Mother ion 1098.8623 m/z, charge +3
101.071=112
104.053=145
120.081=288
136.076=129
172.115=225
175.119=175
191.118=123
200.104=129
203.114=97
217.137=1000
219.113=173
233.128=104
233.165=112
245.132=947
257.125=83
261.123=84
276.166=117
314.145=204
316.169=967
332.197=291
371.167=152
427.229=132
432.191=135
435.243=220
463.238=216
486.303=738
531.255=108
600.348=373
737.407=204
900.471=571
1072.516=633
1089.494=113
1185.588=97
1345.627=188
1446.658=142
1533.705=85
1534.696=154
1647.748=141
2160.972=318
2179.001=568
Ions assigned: a(2) (217.137), b(3) (316.169), b(2) (245.132), y(4) (486.303), y(9) (1072.516), y(7) (900.471), y(5) (600.348), y(19)-NH3 (2160.972), internal-IAF (332.197), immonium F (120.081), a(4) (435.243), b(4) (463.238), internal-GGAQ (314.145), y(6) (737.407), y(11) (1345.627), y(1) (175.119), internal-AF (219.113), y(13)+i (1534.696), immonium M (104.053), y(12) (1446.658), y(14) (1647.748), internal-TC(cam)IG (432.191), internal-AQ (200.104), immonium Y (136.076), internal-AF-CO (191.118), y(2) (276.166), y(19)²⁺ (1089.494), immonium Q (101.071), internal-PYGNV (531.255), internal-PY-CO (233.128), y(10) (1185.588), y(13) (1533.705), internal-PY (261.123), internal-GAQ (257.125)
Possible peptides:
1) MIAFIGGAQIDPYGNVNSTC(cam)IGDYHNPITR (prob. 0.99)
Modifications: carbamidomethylation on C20
Formula: C144H220N40O45S2
Theoretical neutral mass: 3293.5598 Da
Explained intensity: 88%
Cleavages seen: 16 of 29
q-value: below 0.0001
From protein: CoA-transferase subunit beta (gctB, A0A0B7GUQ3)
Measured neutral mass: 3293.565 Da
Residues the ladder does not order: M1-I2, I5-D11, P12-V16, G22-D23, P27-I28

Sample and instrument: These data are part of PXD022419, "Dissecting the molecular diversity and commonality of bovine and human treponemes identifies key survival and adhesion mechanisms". Recorded for this sample: material: cell pellet. Protein digestion was performed with trypsin. Instrument = Q Exactive.